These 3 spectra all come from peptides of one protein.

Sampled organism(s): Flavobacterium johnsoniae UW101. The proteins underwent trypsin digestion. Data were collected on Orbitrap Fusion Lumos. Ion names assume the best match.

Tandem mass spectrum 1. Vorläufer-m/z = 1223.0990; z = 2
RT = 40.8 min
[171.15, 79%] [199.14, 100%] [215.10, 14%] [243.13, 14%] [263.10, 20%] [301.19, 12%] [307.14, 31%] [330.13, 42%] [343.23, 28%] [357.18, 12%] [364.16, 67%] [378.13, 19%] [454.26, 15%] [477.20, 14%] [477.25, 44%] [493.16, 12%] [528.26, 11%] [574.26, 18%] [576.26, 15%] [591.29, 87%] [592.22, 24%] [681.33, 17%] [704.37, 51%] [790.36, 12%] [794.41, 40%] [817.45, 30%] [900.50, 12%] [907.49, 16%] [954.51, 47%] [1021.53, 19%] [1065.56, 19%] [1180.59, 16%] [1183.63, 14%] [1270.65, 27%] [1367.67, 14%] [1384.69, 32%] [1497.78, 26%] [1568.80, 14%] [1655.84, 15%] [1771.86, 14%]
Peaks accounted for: [(199.14, "b2"), (591.29, "y5"), (171.15, "a2"), (364.16, "y3"), (704.37, "y6"), (954.51, "y8"), (477.25, "y4"), (330.13, "VDD internal"), (1384.69, "y12"), (307.14, "y2"), (817.45, "y7"), (1270.65, "y11"), (1497.78, "y13"), (263.10, "DF internal"), (378.13, "DDF internal"), (574.26, "y5-NH3"), (1655.84, "y15"), (477.20, "VDDF internal"), (215.10, "VD internal"), (1183.63, "y10"), (1568.80, "y14"), (1367.67, "y12-NH3"), (493.16, "DDFD internal"), (790.36, "b7"), (528.26, "b5")]
Likeliest peptide: VVVDDFDSALNSTQHLINLGC[Carbamidomethyl]K
Match confidence: confident, 99%

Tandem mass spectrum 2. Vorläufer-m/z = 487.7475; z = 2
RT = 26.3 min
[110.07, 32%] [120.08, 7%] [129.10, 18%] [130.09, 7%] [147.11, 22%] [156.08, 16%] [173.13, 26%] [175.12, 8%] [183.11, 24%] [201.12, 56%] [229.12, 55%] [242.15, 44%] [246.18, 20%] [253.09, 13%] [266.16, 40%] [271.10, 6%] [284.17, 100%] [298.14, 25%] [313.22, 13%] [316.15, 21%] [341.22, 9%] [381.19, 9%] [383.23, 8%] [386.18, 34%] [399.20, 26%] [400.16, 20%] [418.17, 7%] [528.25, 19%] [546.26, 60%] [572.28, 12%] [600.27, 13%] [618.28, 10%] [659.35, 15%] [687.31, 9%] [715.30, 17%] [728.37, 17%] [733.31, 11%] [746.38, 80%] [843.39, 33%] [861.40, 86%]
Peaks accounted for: [(284.17, "y2"), (861.40, "y7"), (746.38, "y6"), (546.26, "y4"), (201.12, "a2"), (229.12, "b2"), (266.16, "y2-H2O"), (843.39, "y7-H2O"), (110.07, "immonium H"), (399.20, "y3"), (298.14, "b3-H2O"), (147.11, "y1"), (316.15, "b3"), (400.16, "FDH internal"), (528.25, "y4-H2O"), (129.10, "y1-H2O"), (728.37, "y6-H2O"), (659.35, "y5"), (253.09, "DH internal"), (381.19, "y3-H2O"), (130.09, "y1-NH3"), (120.08, "immonium F")]
Likeliest peptide: IDSIFDHK
Match confidence: confident, 99%

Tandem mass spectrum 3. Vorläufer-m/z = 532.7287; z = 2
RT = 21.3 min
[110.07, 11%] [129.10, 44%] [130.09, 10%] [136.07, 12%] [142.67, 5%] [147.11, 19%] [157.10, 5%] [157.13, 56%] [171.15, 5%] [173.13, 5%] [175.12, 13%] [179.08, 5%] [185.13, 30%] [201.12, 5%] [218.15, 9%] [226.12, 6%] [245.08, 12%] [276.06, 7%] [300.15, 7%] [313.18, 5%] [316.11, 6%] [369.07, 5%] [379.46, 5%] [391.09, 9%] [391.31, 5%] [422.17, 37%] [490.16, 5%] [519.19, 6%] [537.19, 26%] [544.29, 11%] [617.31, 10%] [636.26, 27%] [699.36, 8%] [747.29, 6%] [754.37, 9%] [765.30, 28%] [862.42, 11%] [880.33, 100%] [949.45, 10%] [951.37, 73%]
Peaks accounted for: [(880.33, "y7"), (951.37, "y8"), (157.13, "a2"), (129.10, "y1-H2O"), (422.17, "y3"), (185.13, "b2"), (765.30, "y6"), (636.26, "y5"), (537.19, "y4"), (147.11, "y1"), (245.08, "DE internal"), (130.09, "y1-NH3"), (391.09, "DC[Carbamidomethyl]D internal"), (300.15, "b3"), (276.06, "DC[Carbamidomethyl] internal"), (519.19, "y4-H2O"), (747.29, "y6-H2O"), (316.11, "ADE internal")]
Likeliest peptide: IADEVDC[Carbamidomethyl]DK
Match confidence: confident, 99%

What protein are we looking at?
Transcriptional regulator, LacI family (Fjoh_1615, A5FJH4).

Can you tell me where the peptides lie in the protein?
IADEVDCDK (155-163), VVVDDFDSALNSTQHLINLGCK (164-185), IDSIFDHK (235-242).

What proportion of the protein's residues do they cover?
Covered residues: 39/341 (11%).